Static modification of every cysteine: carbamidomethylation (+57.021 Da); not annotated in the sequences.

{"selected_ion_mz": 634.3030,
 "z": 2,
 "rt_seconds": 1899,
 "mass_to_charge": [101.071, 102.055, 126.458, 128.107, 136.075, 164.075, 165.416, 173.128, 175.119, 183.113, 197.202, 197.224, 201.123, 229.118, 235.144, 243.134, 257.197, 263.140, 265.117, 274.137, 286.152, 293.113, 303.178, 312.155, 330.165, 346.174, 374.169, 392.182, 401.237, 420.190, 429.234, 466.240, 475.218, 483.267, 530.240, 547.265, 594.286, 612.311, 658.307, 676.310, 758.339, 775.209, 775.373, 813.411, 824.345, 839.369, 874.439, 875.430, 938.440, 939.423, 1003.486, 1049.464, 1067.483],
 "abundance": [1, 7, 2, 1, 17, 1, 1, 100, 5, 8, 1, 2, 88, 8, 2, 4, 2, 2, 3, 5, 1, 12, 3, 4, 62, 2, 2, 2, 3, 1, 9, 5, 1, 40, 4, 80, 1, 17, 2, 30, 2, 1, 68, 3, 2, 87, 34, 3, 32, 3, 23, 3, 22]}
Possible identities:
  SLEVYEPM[+15.9949]QR (confidence 99%)
Modified residues: oxidation on M8 | Molecular formula: C54H86N14O19S | Mass error: +0.0 ppm | Bonds covered: 7 of 9 | Measured neutral mass: 1266.591 Da
Fragment annotation:
175.119 → y1
303.178 → y2
547.265 → y4
676.310 → y5
839.369 → y6
420.190 → y6++
938.440 → y7
1067.483 → y8
201.123 → b2
330.165 → b3
429.234 → b4
286.152 → y2-NH3
483.267 → y4-CH4SO
530.240 → y4-NH3
612.311 → y5-CH4SO
775.373 → y6-CH4SO
874.439 → y7-CH4SO
1003.486 → y8-CH4SO
1049.464 → y8-H2O
183.113 → b2-H2O
312.155 → b3-H2O
173.128 → a2
401.237 → a4
229.118 → EV internal
235.144 → VY-CO internal
243.134 → LE internal
263.140 → VY internal
265.117 → YE-CO internal
293.113 → YE internal
374.169 → EVY-H2O internal
392.182 → EVY internal
101.071 → imm Q
102.055 → imm E
136.075 → imm Y

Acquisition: The sample was sourced from Sordaria macrospora. Sample conditions: strain: R19027 (wild type); genotype: wild type; genome: PRJNA391581; material: mycelium; time: 7 days; medium: BMM liquid medium; method: trypsin digestion, pH 8. Digestion of the proteins employed trypsin.